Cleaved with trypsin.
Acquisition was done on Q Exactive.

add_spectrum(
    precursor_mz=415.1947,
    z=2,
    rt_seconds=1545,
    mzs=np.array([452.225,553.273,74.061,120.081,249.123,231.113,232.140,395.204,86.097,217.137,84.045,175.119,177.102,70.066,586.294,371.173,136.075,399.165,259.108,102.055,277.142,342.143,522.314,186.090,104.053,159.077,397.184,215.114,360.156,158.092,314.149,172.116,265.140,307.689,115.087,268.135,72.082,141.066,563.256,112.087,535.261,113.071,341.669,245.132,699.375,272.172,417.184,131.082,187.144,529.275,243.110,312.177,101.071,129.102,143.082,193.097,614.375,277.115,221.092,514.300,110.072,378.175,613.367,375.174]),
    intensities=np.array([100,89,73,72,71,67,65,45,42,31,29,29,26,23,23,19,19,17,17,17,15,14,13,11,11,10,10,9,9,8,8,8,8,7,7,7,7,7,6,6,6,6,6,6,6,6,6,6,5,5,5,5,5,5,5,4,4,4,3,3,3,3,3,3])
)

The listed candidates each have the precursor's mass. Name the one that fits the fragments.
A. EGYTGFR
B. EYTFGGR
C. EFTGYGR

EFTGYGR (C). Matches (b and y ions) = 1 for A, 2 for B and 7 for C.

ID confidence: 0.99
Fragment ions: 74.061 imm(T); 84.045 imm(E-H2O); 102.055 a1; 112.087 imm(R-NH3); 120.081 imm(F); 131.082 int TG-CO; 136.075 imm(Y); 141.066 int TG-H2O; 158.092 y1-NH3; 159.077 int TG; 175.119 y1; 193.097 int GY-CO; 215.114 y2-NH3; 221.092 int GY; 232.140 y2; 249.123 a2; 259.108 b2-H2O; 268.135 y5-H2O++; 277.115 b2; 277.142 y5++; 341.669 y6-H2O++; 360.156 b3-H2O; 378.175 y3-NH3; 395.204 y3; 452.225 y4; 535.261 y5-H2O; 553.273 y5